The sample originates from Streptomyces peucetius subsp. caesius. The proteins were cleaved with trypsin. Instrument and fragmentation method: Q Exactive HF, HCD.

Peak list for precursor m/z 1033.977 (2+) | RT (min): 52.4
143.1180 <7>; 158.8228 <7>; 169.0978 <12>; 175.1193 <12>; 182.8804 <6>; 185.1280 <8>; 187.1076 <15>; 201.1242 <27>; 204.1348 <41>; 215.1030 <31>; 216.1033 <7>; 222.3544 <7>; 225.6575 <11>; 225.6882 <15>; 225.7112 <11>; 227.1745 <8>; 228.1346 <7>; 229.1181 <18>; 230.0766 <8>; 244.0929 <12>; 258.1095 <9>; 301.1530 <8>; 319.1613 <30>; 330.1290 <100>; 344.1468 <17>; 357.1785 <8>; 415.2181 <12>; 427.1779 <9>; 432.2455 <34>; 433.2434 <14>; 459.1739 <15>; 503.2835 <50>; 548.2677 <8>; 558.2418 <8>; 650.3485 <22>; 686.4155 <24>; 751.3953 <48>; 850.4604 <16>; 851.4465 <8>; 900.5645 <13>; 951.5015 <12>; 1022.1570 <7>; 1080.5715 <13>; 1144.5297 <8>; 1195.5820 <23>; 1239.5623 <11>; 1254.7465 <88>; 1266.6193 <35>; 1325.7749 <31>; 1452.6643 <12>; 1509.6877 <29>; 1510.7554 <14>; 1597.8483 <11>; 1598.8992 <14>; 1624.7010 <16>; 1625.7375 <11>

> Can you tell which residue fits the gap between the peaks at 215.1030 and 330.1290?
The spacing of 115.0260 matches aspartate (D), whose residue mass is 115.0269.

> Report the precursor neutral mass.
Computed: 2065.939 Da. Method: (m/z − 1.00728) × 2.

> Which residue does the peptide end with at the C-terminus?
Lysine, written K.

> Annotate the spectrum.
330.13 -> b3, 503.28 -> y5, 751.40 -> y7, 204.13 -> y2, 1266.62 -> y12, 432.25 -> y4, 215.10 -> b2, 319.16 -> y3, 1509.69 -> y15, 201.12 -> int. TV, 1195.58 -> y11, 650.35 -> y6, 229.12 -> int. DL, 344.15 -> int. DDL, 850.46 -> y8, 187.11 -> a2, 459.17 -> int. DDLD, 433.24 -> int. TFAL, 1080.57 -> y10, 244.09 -> int. GGE, 1452.66 -> y14, 951.50 -> y9, 415.22 -> y4-NH3, 258.11 -> int. GEA, 357.18 -> int. ALDG, 185.13 -> int. AL, 230.08 -> int. DGG, 558.24 -> b5, 301.15 -> y3-H2O

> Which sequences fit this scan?
VDDLDGGEADETVTFALDGK
Estimated confidence: 99%

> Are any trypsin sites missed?
Missed sites: 0.

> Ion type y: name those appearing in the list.
y2, y3, y4, y5, y6, y7, y8, y9, y10, y11, y12, y14 and y15.

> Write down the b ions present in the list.
b2, b3 and b5.